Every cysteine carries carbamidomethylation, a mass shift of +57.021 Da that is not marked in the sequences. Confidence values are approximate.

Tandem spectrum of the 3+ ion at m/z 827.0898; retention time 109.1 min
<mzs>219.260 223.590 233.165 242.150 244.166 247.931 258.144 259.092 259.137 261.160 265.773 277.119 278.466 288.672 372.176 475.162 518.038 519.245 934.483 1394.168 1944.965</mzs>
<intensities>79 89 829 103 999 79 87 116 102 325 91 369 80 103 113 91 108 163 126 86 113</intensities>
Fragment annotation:
  233.17 a2
  244.17 y2
  259.09 internal EE
  261.16 b2
  277.12 internal FE
  372.18 internal EEL
  519.25 b4
  934.48 y7
Sequences that fit:
1) IFEELFPGQSHFIPYLWMPK [0.60]
Measured neutral mass: 2478.248 Da

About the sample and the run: The protease used was trypsin. The instrument in this experiment was Q Exactive.